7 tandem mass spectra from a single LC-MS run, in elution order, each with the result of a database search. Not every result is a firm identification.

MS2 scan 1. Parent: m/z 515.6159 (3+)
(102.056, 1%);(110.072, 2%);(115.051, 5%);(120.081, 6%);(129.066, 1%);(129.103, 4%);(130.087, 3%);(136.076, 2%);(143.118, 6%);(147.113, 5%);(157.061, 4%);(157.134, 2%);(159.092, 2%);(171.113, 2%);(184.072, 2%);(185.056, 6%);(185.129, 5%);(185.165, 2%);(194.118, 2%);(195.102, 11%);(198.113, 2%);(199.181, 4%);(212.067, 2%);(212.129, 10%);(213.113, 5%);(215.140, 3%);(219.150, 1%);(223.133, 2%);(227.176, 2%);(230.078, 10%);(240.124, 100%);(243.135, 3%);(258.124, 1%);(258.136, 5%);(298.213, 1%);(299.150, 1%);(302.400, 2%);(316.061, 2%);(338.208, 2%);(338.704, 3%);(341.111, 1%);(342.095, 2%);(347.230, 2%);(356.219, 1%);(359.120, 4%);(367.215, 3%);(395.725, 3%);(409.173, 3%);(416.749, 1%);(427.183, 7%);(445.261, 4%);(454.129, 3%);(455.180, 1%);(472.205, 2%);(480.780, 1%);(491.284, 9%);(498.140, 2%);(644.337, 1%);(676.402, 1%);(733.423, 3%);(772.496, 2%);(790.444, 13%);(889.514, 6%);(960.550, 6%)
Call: NN(deam)ELIAVGK(gg)GSSLK - favoured, 70% or N(deam)NELIAVGK(gg)GSSLK - outside chance, 15%
Observed mass: 1543.826 Da
What each peak is (best match): 147.113 [y1] | 347.230 [y3] | 491.284 [y5] | 733.423 [y6] | 367.215 [y6^2] | 790.444 [y7] | 395.725 [y7^2] | 889.514 [y8] | 445.261 [y8^2] | 960.550 [y9] | 480.780 [y9^2] | 230.078 [b2] | 359.120 [b3] | 472.205 [b4] | 129.103 [y1-H2O] | 130.087 [y1-NH3] | 212.067 [b2-H2O] | 341.111 [b3-H2O] | 342.095 [b3-NH3] | 455.180 [b4-NH3] | 298.213 [int LIA] | 338.208 [int ELI-H2O] | 356.219 [int ELI] | 102.056 [imm. E]

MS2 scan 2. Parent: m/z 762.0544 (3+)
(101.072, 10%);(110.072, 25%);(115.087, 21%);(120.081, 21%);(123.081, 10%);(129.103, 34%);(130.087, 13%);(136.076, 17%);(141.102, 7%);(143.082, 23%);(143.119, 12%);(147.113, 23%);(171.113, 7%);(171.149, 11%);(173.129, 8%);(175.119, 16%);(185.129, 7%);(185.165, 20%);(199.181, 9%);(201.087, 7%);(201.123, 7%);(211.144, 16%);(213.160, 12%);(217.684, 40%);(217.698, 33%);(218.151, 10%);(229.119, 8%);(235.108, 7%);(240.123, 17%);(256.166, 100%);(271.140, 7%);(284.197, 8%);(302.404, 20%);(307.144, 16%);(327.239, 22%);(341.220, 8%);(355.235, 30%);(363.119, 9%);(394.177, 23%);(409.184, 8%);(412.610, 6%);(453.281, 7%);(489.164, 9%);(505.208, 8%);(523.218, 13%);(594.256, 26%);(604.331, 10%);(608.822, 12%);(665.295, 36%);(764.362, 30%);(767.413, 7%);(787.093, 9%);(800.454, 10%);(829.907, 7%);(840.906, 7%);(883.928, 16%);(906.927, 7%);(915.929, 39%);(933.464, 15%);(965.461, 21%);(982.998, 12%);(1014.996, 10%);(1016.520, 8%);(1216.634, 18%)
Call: AAIVVN(deam)GHGM(ox)TPLK(gg)VAAESC(cam)K - probable, 90%
Chemical formula: C96H162N28O32S2
Mass error: +2.7 ppm
Observed mass: 2283.141 Da
What each peak is: 147.113 [y1] | 307.144 [y2] | 394.177 [y3] | 523.218 [y4] | 594.256 [y5] | 665.295 [y6] | 764.362 [y7] | 1216.634 [y10] | 608.822 [y10^2] | 829.907 [y14^2] | 915.929 [y16^2] | 965.461 [y17^2] | 1014.996 [y18^2] | 143.082 [b2] | 256.166 [b3] | 355.235 [b4] | 129.103 [y1-H2O] | 130.087 [y1-NH3] | 505.208 [y4-H2O] | 883.928 [y16-CH4SO^2] | 906.927 [y16-H2O^2] | 933.464 [y17-CH4SO^2] | 982.998 [y18-CH4SO^2] | 115.087 [a2] | 327.239 [a4] | 143.119 [int VA-CO] | 171.113 [int VA] | 185.129 [int AI] | 185.165 [int IV-CO] | 201.087 [int AE] | 211.144 [int PL] | 213.160 [int IV] | 284.197 [int AIV] | 409.184 [int VN(deam)GH] | 453.281 [int PLK(gg)] | 110.072 [imm. H]

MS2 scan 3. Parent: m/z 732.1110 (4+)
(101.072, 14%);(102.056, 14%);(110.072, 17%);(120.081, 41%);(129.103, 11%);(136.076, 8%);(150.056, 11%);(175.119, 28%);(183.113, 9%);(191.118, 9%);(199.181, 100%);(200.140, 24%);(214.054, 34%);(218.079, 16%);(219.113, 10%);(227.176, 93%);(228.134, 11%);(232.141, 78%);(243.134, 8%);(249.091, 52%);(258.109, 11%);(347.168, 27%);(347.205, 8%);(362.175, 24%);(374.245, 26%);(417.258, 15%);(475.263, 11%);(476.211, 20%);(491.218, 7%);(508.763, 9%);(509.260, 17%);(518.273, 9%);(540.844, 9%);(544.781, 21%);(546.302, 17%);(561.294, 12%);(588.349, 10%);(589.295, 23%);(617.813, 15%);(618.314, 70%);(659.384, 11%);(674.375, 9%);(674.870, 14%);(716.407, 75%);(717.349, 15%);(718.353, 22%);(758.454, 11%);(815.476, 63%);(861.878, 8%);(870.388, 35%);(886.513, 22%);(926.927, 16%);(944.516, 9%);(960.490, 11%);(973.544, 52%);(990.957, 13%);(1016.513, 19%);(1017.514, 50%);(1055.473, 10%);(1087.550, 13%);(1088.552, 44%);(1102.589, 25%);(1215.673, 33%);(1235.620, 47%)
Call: NLEEGHSSTVAAHYNELQEVGLEK(gg)R isolated at M+1 - probable, 90%
Chemical formula: C123H194N38O45
Observed mass: 2924.415 Da (M+1 peak)
What each peak is: 175.119 [y1] | 417.258 [y2] | 546.302 [y3] | 659.384 [y4] | 716.407 [y5] | 815.476 [y6] | 944.516 [y7] | 228.134 [b2] | 870.388 [b16^2] | 926.927 [b17^2] | 990.957 [b18^2] | 1055.473 [b19^2] | 861.878 [b16-NH3^2] | 200.140 [a2] | 101.072 [imm. Q] | 102.056 [imm. E] | 110.072 [imm. H] | 136.076 [imm. Y]

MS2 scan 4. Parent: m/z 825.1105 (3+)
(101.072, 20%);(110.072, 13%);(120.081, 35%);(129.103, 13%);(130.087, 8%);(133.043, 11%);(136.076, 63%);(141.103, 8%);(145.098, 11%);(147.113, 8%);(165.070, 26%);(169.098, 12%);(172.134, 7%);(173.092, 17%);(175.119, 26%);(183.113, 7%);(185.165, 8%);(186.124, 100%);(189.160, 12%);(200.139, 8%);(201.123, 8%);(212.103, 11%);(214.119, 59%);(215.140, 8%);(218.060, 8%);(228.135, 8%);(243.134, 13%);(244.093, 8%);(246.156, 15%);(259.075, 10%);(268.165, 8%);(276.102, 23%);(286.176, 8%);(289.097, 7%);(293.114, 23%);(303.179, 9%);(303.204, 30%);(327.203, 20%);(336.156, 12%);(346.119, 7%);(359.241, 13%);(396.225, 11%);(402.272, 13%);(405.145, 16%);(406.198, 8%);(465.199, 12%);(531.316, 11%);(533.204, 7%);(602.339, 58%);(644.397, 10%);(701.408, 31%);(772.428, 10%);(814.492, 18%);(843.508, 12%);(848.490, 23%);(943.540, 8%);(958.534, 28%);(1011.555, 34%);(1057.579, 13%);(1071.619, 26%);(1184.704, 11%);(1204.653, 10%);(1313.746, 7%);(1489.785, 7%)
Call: NVLSLTNK(gg)GEVFNELVGK(gg)QR - probable, 90%
Chemical formula: C106H177N33O35
Mass error: +0.5 ppm
Observed mass: 2472.310 Da
What each peak is: 175.119 [y1] | 303.179 [y2] | 602.339 [y4] | 701.408 [y5] | 814.492 [y6] | 943.540 [y7] | 1057.579 [y8] | 1204.653 [y9] | 1489.785 [y12] | 214.119 [b2] | 327.203 [b3] | 396.225 [b4-H2O] | 186.124 [a2] | 101.072 [imm. Q] | 120.081 [imm. F]

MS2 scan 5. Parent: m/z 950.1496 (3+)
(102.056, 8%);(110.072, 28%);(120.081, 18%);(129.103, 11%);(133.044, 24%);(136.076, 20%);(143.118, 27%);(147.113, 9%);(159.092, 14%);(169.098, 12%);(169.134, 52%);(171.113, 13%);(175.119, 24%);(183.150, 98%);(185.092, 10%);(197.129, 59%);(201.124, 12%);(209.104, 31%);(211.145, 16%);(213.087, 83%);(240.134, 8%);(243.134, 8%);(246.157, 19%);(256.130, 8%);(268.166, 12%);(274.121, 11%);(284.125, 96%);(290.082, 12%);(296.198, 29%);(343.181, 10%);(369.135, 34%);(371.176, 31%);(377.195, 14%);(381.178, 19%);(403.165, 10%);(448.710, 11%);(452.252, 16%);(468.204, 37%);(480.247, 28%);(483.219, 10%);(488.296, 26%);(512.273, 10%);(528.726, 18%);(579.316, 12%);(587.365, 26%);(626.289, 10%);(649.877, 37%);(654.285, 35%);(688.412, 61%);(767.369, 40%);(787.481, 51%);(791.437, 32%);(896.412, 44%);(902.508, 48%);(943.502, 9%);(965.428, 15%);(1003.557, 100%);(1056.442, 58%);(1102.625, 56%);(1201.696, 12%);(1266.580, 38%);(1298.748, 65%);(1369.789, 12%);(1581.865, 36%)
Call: AHC(cam)VWLEC(cam)PIPDAPVVTN(deam)VTVK(gg)AR isolated at M+1 - probable, 90%
Chemical formula: C125H199N35O37S2
Observed mass: 2847.427 Da (M+1 peak)
What each peak is: 175.119 [y1] | 246.157 [y2] | 488.296 [y3] | 587.365 [y4] | 688.412 [y5] | 787.481 [y6] | 902.508 [y7] | 1003.557 [y8] | 1102.625 [y9] | 1201.696 [y10] | 1298.748 [y11] | 649.877 [y11^2] | 1369.789 [y12] | 1581.865 [y14] | 791.437 [y14^2] | 209.104 [b2] | 369.135 [b3] | 468.204 [b4] | 654.285 [b5] | 767.369 [b6] | 896.412 [b7] | 448.710 [b7^2] | 1056.442 [b8] | 528.726 [b8^2] | 1266.580 [b10] | 626.289 [a5] | 169.098 [int AP] | 169.134 [int PV-CO] | 183.150 [int PI-CO] | 185.092 [int PD-CO] | 197.129 [int PV] | 201.124 [int VT] | 211.145 [int PI] | 213.087 [int PD] | 243.134 [int LE] | 268.166 [int APV] | 284.125 [int PDA] | 290.082 [int EC(cam)] | 296.198 [int PVV] | 371.176 [int C(cam)PI] | 381.178 [int PDAP] | 403.165 [int LEC(cam)] | 480.247 [int PDAPV] | 512.273 [int PVVTN(deam)] | 579.316 [int PDAPVV] | 102.056 [imm. E] | 110.072 [imm. H] | 133.044 [imm. C(cam)] | 159.092 [imm. W]

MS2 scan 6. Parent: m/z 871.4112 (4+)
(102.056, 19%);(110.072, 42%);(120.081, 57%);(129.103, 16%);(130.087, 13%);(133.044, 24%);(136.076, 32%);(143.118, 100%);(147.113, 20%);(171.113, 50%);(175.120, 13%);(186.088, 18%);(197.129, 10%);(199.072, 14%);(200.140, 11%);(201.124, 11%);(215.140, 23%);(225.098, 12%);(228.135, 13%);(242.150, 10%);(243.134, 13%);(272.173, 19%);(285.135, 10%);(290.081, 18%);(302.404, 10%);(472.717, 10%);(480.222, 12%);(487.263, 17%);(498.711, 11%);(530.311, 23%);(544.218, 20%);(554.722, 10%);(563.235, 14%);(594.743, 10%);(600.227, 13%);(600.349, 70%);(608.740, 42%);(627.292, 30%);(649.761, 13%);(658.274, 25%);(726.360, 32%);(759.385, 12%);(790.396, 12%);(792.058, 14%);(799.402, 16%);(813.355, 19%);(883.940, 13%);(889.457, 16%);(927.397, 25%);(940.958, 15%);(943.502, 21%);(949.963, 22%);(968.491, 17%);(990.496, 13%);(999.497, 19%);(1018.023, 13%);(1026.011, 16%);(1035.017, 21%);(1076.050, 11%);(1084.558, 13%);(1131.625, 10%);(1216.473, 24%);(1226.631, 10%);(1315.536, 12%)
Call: ANEFHDVNC(cam)EVVAVSVDSHFSHLAW(diox)INTPR - probable, 85%
Chemical formula: C152H224N44O49S
Mass error: +1.4 ppm
Observed mass: 3481.616 Da
What each peak is: 175.120 [y1] | 272.173 [y2] | 487.263 [y4] | 600.349 [y5] | 889.457 [y7] | 1226.631 [y10] | 799.402 [y13^2] | 949.963 [y16^2] | 999.497 [y17^2] | 1035.017 [y18^2] | 1084.558 [y19^2] | 186.088 [b2] | 813.355 [b7] | 927.397 [b8] | 544.218 [b9^2] | 1216.473 [b10] | 608.740 [b10^2] | 1315.536 [b11] | 658.274 [b11^2] | 790.396 [y13-H2O^2] | 940.958 [y16-H2O^2] | 990.496 [y17-H2O^2] | 1026.011 [y18-H2O^2] | 600.227 [b10-NH3^2] | 649.761 [b11-NH3^2] | 143.118 [int VA-CO] | 171.113 [int VA] | 200.140 [int IN-CO] | 225.098 [int SH] | 228.135 [int IN] | 285.135 [int FH] | 290.081 [int C(cam)E] | 102.056 [imm. E] | 110.072 [imm. H] | 120.081 [imm. F] | 133.044 [imm. C(cam)]

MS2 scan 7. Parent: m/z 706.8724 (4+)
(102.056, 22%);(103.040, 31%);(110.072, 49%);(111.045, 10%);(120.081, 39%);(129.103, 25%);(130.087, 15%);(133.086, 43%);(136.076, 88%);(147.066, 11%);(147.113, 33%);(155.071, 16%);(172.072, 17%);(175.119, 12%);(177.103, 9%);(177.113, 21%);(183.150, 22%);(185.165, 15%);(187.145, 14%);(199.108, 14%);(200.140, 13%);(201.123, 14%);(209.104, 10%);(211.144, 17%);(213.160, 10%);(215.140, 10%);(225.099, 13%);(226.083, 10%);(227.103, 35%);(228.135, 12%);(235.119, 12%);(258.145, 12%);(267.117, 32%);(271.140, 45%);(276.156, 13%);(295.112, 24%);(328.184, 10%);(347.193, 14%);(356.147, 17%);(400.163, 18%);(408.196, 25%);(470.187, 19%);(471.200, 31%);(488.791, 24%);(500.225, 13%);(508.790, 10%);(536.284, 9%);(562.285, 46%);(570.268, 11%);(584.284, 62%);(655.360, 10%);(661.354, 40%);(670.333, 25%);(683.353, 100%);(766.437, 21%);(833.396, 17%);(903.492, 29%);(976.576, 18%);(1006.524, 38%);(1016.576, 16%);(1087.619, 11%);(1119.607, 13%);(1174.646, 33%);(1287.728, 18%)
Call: FDHALVPEENIN(deam)GVISALK(gg)VSQAEK isolated at M+1 - favoured, 65% or FDHALVPEEN(deam)INGVISALK(gg)VSQAEK isolated at M+1 - outside chance, 15% or FDHALVPEENINGVISALK(gg)VSQAEK isolated at M+2 - outside chance, 10%
Either deamidation, or the instrument picked a heavier isotope.
Observed mass: 2823.460 Da (M+1 peak)
What each peak is (best match): 147.113 [y1] | 276.156 [y2] | 347.193 [y3] | 562.285 [y5] | 661.354 [y6] | 903.492 [y7] | 1016.576 [y8] | 508.790 [y8^2] | 1087.619 [y9] | 1174.646 [y10] | 1287.728 [y11] | 400.163 [b3] | 471.200 [b4] | 584.284 [b5] | 683.353 [b6] | 129.103 [y1-H2O] | 130.087 [y1-NH3] | 258.145 [y2-H2O] | 655.360 [a6] | 356.147 [int PEE] | 470.187 [int PEEN] | 102.056 [imm. E] | 110.072 [imm. H] | 120.081 [imm. F]

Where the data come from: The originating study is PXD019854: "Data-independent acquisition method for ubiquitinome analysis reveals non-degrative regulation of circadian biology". This one is from Homo sapiens. The study develops a data-independent acquisition workflow for antibody-enriched diGly (ubiquitin remnant) peptides and applies it to TNF signaling and the circadian ubiquitinome in human cell lines. Digest: trypsin. Precursors were fragmented using HCD; instrument: Q Exactive.